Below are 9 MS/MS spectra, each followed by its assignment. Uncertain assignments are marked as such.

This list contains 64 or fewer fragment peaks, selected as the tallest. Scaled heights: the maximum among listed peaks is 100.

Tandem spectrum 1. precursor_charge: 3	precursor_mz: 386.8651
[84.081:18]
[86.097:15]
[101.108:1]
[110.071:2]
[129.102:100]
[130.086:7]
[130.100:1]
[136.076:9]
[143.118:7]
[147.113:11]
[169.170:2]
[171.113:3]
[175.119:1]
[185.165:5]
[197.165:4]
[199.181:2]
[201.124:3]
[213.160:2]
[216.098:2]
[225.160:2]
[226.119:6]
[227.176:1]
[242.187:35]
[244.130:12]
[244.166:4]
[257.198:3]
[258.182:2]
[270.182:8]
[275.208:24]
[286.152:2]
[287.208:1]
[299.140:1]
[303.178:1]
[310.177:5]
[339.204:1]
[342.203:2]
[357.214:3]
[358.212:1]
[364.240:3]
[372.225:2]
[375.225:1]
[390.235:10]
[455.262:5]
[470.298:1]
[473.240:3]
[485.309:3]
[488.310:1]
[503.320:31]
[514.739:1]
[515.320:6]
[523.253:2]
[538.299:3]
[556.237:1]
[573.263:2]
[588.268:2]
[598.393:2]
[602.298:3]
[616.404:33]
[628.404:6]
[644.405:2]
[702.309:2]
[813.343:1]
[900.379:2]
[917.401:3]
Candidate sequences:
1. KIN[Deamidated]VT[Phospho]LN[Deamidated]FK, medium
2. KIN[Deamidated]VT[Phospho]LNFK picked at isotope +1, very low
Measured neutral mass: 1157.573 Da
Peaks accounted for for the first candidate: 84.081 K-NH3 immonium | 86.097 L/I immonium | 101.108 a1 | 129.102 y1-H2O | 130.086 y1-NH3 | 147.113 y1 | 225.160 b2-NH3 | 242.187 b2 | 303.178 y5-H3PO4 2+ | 339.204 b3-H2O | 357.214 b3 | 358.212 b3 13C | 900.379 y7-NH3 | 917.401 y7

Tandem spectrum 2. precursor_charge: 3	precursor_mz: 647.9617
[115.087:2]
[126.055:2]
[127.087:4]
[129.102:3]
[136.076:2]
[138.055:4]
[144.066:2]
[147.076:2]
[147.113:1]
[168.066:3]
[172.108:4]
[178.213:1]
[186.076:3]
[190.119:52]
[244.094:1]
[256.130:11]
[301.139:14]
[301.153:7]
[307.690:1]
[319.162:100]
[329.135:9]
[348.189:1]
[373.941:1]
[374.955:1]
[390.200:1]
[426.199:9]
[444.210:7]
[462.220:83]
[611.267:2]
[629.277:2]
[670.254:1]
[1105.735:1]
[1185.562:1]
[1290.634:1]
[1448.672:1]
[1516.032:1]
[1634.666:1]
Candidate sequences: no confident match
Measured neutral mass: 1940.863 Da

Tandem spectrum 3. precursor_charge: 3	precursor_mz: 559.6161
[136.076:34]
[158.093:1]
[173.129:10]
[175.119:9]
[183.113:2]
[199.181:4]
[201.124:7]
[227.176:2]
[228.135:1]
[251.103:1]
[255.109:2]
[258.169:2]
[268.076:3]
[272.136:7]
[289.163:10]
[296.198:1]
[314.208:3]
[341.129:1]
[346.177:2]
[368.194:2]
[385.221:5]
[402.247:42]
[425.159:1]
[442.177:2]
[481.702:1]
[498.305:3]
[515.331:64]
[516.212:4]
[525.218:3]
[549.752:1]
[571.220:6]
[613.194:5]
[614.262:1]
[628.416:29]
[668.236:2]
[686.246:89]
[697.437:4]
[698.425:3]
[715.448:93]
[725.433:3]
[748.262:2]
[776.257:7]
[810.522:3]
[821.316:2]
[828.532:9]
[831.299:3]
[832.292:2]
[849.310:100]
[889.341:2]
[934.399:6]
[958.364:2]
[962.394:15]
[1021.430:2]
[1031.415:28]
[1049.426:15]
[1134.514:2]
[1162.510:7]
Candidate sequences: no peptide assigned
Measured neutral mass: 1675.826 Da

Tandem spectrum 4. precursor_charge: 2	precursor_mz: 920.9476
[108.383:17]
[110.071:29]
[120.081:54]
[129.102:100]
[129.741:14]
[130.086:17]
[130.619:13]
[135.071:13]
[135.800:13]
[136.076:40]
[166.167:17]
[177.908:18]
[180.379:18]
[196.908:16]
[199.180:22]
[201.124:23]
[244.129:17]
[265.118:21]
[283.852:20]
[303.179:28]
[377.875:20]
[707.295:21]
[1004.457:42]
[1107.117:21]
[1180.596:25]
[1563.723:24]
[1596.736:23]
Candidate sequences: unassigned
Measured neutral mass: 1839.881 Da

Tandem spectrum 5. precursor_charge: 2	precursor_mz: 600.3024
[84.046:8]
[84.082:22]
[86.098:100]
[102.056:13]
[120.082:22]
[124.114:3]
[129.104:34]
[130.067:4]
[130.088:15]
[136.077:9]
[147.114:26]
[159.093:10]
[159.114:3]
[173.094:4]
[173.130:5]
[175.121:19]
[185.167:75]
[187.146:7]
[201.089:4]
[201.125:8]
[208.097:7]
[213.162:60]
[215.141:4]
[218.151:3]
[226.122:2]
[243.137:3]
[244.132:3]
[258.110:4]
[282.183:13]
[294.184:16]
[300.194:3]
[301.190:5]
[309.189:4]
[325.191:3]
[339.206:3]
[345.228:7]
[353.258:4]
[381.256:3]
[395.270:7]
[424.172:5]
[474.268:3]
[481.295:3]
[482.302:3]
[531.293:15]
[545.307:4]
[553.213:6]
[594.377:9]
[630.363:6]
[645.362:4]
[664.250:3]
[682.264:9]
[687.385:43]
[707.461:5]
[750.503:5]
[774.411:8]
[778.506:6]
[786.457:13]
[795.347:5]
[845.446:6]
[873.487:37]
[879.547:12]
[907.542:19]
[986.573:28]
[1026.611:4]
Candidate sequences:
1. [Acetyl]-Y[Phospho]KRVAN[Deamidated]GIR, high
Molecular formula: C49H83N16O17P; Error: +3.6 ppm; Measured neutral mass: 1198.590 Da
Peaks accounted for: 84.082 K-NH3 immonium | 86.098 L/I immonium | 136.077 Y immonium | 175.121 y1 | 345.228 y3 | 531.293 y5 | 630.363 y6

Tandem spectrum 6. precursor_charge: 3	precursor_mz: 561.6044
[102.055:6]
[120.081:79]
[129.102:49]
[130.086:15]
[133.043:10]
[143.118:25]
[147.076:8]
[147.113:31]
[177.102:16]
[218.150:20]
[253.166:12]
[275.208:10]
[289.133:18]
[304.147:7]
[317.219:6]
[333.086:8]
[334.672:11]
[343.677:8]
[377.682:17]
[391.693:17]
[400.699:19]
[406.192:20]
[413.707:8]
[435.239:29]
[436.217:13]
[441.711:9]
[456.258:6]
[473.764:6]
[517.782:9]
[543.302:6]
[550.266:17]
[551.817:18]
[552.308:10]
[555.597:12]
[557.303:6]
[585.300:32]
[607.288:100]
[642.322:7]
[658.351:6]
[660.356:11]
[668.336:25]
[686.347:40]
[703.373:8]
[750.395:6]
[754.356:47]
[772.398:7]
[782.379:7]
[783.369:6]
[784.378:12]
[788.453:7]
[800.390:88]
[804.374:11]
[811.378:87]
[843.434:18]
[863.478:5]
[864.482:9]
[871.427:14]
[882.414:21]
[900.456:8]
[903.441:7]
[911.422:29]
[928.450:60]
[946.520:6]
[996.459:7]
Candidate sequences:
1. NN[Deamidated]AGKKADAGSVT[Phospho]GIAK, medium
2. N[Deamidated]NAGKKADAGSVT[Phospho]GIAK, very low
Measured neutral mass: 1681.791 Da
Peaks accounted for for the first candidate: 129.102 y1-H2O | 130.086 y1-NH3 | 147.113 y1 | 218.150 y2 | 334.672 y6 2+ | 391.693 b8-H2O 2+ | 400.699 b8 2+ | 436.217 b9 2+ | 668.336 y6 | 772.398 a8 | 782.379 b8-H2O | 783.369 b8-NH3 | 800.390 b8 | 843.434 a9 | 871.427 b9 | 900.456 a10 | 911.422 b10-NH3 | 928.450 b10

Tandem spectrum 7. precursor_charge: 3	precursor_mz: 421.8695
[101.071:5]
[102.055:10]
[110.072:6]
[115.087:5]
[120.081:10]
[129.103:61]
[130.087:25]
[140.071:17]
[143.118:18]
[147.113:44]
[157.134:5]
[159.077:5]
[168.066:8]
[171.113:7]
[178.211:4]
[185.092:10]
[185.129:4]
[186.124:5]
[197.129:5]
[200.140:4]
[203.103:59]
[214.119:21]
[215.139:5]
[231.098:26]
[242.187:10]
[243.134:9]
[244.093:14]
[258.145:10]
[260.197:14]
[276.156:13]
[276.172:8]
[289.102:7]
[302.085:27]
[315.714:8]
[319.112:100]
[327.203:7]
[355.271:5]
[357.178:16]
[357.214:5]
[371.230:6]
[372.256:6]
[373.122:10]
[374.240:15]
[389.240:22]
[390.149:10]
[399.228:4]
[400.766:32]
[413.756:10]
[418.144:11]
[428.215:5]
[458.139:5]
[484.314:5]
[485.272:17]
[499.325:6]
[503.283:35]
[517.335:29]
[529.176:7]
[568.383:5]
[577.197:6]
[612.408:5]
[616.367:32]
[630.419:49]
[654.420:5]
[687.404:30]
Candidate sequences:
1. [Acetyl]-SKFY[Phospho]LNEIK, high
Molecular formula: C56H87N12O19P; Error: -6.4 ppm; Measured neutral mass: 1262.587 Da
Peaks accounted for: 102.055 a1 | 120.081 F immonium | 129.103 y1-H2O | 130.087 y1-NH3 | 147.113 y1 | 242.187 y2-H2O | 258.145 b2 | 260.197 y2 | 357.178 int(LNE) | 371.230 y3-H2O | 389.240 y3 | 485.272 y4-H2O | 503.283 y4 | 616.367 y5

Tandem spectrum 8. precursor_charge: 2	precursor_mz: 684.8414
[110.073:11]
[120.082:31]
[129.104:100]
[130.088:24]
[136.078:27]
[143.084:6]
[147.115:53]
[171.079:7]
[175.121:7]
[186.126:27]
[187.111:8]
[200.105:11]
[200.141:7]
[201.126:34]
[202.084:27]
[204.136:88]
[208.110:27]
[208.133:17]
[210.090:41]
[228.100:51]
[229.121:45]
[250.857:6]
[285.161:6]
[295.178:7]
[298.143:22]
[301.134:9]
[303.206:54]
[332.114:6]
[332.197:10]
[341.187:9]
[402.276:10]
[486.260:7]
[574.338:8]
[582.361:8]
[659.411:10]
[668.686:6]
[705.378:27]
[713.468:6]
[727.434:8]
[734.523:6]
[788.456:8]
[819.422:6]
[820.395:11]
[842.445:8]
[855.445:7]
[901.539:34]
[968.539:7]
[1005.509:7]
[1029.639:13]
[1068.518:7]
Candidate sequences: unidentified
Measured neutral mass: 1367.668 Da

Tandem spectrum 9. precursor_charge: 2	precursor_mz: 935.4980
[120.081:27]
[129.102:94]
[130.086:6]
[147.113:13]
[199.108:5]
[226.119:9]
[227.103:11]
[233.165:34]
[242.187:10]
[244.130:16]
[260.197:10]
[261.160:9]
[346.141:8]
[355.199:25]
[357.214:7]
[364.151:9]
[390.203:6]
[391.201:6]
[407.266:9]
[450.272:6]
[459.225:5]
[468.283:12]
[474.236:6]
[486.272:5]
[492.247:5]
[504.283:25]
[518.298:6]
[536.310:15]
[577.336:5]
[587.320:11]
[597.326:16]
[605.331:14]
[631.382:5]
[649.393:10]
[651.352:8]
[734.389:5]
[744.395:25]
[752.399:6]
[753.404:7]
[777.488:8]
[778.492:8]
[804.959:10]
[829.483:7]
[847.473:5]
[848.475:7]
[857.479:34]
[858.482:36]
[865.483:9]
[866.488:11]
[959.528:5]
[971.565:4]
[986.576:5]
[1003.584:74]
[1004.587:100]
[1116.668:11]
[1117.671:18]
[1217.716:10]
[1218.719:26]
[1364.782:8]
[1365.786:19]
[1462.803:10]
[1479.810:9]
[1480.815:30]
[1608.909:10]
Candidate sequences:
1. KDFLLKTS[Phospho]LGTLYYK, low
2. KDFLLKT[Phospho]SLGTLYYK, low
Measured neutral mass: 1868.981 Da
Peaks accounted for for the first candidate: 120.081 F immonium | 129.102 y1-H2O | 130.086 y1-NH3 | 147.113 y1 | 226.119 b2-H2O | 227.103 b2-NH3 | 244.130 b2 | 391.201 b3 | 486.272 b4-H2O | 504.283 b4 | 744.395 y6 | 829.483 b7-NH3 | 857.479 y7 | 858.482 y7 13C

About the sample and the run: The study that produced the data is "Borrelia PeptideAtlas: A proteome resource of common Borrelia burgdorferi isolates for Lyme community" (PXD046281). Organism(s): Borreliella burgdorferi. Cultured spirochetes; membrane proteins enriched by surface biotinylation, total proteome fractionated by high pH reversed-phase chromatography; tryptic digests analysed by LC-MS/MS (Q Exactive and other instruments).